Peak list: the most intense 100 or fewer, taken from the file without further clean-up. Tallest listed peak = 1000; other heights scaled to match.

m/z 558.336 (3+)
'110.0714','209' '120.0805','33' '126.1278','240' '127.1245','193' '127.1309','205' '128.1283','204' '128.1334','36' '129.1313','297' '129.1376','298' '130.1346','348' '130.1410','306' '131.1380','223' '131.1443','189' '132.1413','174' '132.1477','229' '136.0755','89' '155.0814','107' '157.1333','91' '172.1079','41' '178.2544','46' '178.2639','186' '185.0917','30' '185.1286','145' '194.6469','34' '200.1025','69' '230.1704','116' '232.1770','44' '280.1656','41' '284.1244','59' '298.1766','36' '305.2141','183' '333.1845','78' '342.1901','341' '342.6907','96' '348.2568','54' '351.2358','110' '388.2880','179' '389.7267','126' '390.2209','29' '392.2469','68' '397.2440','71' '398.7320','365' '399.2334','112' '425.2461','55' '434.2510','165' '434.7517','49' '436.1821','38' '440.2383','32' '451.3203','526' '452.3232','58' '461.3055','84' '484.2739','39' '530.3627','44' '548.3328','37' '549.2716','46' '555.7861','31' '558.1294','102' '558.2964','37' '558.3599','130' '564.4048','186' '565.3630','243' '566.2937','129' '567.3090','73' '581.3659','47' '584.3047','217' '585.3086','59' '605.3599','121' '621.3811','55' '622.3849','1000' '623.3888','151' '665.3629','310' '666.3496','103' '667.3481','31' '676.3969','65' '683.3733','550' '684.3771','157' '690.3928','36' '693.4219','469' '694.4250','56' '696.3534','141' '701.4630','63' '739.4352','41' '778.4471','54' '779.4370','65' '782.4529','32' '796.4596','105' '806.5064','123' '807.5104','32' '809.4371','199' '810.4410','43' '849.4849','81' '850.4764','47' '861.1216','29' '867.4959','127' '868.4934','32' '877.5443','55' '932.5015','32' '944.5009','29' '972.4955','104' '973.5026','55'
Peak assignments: 451.3203 [y1 +K(+304.21)], 565.3630 [y2 +N], 622.3849 [y3 +G], 693.4219 [y4 +A], 806.5064 [y5 +L], 877.5443 [y6 +A], 200.1025 [b2 +QA], 584.3047 [b6], 683.3733 [b7 +V], 796.4596 [b8 +I], 867.4959 [b9 +A], 548.3328 [y2-NH3], 605.3599 [y3-NH3], 676.3969 [y4-NH3], 566.2937 [b6-H2O], 665.3629 [b7-H2O], 666.3496 [b7-NH3], 778.4471 [b8-H2O], 779.4370 [b8-NH3], 849.4849 [b9-H2O], 172.1079 [a2], 157.1333 [int. IA-CO], 185.0917 [int. SP], 185.1286 [int. IA], 280.1656 [int. PSI-H2O], 298.1766 [int. PSI], 397.2440 [int. PSIV], 581.3659 [int. PSIVIA], 305.2141 [intact tag], 126.1278 [reporter ion], 127.1245 [reporter ion], 127.1309 [reporter ion], 128.1283 [reporter ion], 128.1334 [reporter ion], 129.1313 [reporter ion], 129.1376 [reporter ion], 130.1346 [reporter ion], 130.1410 [reporter ion], 131.1380 [reporter ion], 131.1443 [reporter ion], 132.1413 [reporter ion], 132.1477 [reporter ion], 452.3232 [y1 13C], 585.3086 [b6 13C], 623.3888 [y3 13C], 667.3481 [b7-NH3 13C], 684.3771 [b7 13C], 694.4250 [y4 13C], 807.5104 [y5 13C], 868.4934 [b9 13C]
Match: QASPSIVIALAGNK(+304.21)
Confidence in the match: confident, 99%
Elemental formula: C68[13C]7H130N18[15N]2O22 | Calculated mass: 1671.9844 Da | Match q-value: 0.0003 | Organism: Mus musculus | Neutral mass: 1671.986 Da | Order not shown by the fragments: Q1-A2, S3-I6

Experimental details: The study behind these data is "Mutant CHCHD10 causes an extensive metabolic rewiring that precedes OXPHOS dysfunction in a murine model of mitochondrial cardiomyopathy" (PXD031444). In terms of species, the sample is from Mus musculus. The digest was prepared with trypsin. Instrument: Orbitrap Fusion Lumos (fragmentation by HCD).